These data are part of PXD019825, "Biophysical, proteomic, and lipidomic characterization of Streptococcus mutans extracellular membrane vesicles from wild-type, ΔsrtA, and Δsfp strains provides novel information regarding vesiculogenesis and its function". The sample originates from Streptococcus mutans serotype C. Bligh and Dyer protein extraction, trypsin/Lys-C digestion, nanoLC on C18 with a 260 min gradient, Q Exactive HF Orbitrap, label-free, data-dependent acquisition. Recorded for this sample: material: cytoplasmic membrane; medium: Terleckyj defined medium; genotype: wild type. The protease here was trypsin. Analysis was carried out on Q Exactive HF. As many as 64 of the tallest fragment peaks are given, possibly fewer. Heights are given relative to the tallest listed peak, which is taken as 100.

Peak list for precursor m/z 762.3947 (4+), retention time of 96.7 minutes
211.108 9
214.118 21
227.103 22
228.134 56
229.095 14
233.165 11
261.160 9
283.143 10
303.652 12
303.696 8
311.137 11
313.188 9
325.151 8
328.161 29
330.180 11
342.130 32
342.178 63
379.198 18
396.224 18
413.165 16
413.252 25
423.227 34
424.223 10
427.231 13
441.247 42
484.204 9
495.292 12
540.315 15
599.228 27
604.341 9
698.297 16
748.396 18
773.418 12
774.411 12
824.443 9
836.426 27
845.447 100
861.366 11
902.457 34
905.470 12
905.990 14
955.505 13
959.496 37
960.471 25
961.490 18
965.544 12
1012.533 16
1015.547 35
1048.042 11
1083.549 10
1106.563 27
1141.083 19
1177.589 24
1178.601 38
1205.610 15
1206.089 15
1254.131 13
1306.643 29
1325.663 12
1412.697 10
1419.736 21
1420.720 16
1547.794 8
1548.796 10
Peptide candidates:
#1 LNNVVPEDAADVYVKLEAFNPGSSVKDR | 99%
PTMs: none; Molecular formula: C134H212N36O45; Share of listed intensity explained: 74%; Cleavages seen: 20 of 27
Peak labels: {"211.108": "b2-NH3", "214.118": "int(NV)", "227.103": "int(PE)", "228.134": "b2", "229.095": "int(NN)", "313.188": "int(NVV)", "325.151": "b3-NH3", "328.161": "int(NNV)", "342.130": "int(PED)", "342.178": "b3", "413.165": "int(PEDA)", "413.252": "a4", "423.227": "y8^2", "424.223": "b4-NH3", "427.231": "int(NNVV)", "441.247": "b4", "484.204": "int(PEDAA)", "540.315": "b5", "599.228": "int(PEDAAD)", "604.341": "y5", "748.396": "y7", "774.411": "y14^2", "836.426": "y23^3", "845.447": "y8", "902.457": "y25^3", "905.470": "y16^2", "959.496": "y9", "1012.533": "y18^2", "1048.042": "y19^2", "1083.549": "y20^2", "1106.563": "y10", "1141.083": "y21^2", "1177.589": "y11", "1178.601": "b22^2", "1205.610": "y22^2", "1254.131": "y23^2", "1306.643": "y12", "1419.736": "y13", "1547.794": "y14", "1548.796": "y14 13C"}